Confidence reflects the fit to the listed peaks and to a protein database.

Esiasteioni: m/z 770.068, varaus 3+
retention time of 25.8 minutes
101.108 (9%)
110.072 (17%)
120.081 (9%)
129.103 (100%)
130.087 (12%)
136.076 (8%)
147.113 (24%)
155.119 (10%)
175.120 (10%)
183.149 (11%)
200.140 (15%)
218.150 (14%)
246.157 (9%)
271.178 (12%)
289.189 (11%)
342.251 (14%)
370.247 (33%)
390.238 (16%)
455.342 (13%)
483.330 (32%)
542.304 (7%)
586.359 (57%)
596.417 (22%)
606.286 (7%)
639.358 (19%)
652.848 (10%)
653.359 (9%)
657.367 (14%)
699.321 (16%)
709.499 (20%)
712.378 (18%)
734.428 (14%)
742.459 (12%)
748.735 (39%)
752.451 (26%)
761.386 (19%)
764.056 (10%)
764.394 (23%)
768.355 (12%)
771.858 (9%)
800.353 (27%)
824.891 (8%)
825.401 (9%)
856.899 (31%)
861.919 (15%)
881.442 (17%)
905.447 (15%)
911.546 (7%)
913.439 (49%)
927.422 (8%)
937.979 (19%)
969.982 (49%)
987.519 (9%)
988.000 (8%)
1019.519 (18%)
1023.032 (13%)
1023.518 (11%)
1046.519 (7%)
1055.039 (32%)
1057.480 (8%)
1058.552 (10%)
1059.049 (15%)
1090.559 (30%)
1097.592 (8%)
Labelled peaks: 147.113 [y1 +K], 218.150 [y2 +A], 289.189 [y3 +A], 390.238 [y4 +T], 586.359 [y6 +PV], 905.447 [y9 +GM[+15.9949]D], 699.321 [y14²⁺], 800.353 [y16²⁺ +SD], 856.899 [y17²⁺ +I], 913.439 [y18²⁺ +L], 969.982 [y19²⁺ +I], 1019.519 [y20²⁺ +V], 1055.039 [y21²⁺ +A], 1090.559 [y22²⁺ +A], 200.140 [b2 +KA], 271.178 [b3 +A], 370.247 [b4 +V], 483.330 [b5 +I], 596.417 [b6 +L], 709.499 [b7 +I], 652.848 [b13²⁺], 861.919 [b17²⁺], 129.103 [y1-H2O], 130.087 [y1-NH3], 768.355 [y16-CH4SO²⁺], 881.442 [y18-CH4SO²⁺], 937.979 [y19-CH4SO²⁺], 987.519 [y20-CH4SO²⁺], 1023.032 [y21-CH4SO²⁺], 1046.519 [y21-NH3²⁺], 1058.552 [y22-CH4SO²⁺], 101.108 [a1], 342.251 [a4], 748.735 [precursor-CH4SO³⁺], 764.056 [precursor-H2O³⁺], 764.394 [precursor-NH3³⁺], 1059.049 [y22-CH4SO²⁺ iso1]
Call: KAAVILISDGEANVGM[+15.9949]DPVTAAK with a sodium ion in place of a proton (+21.982 Da) (unlocalised)
How sure: high, 90%
Source protein: OmpA family protein (DVU_1422, Q72C62)
Location: 152-174
Species: Nitratidesulfovibrio vulgaris
Observed mass: 2307.182 Da

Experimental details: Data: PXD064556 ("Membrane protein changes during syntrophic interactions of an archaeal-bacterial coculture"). The study's record names Nitratidesulfovibrio vulgaris str. Hildenborough and Methanococcus maripaludis S2. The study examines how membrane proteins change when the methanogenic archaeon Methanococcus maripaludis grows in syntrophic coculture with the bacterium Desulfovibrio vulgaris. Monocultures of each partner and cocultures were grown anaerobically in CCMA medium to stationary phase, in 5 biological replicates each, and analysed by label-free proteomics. Conditions of this sample: material: whole cells; medium: CCMA medium, anaerobic, 37 °C; time: stationary phase. Digest: trypsin. Measured on Orbitrap Exploris 480 (HCD).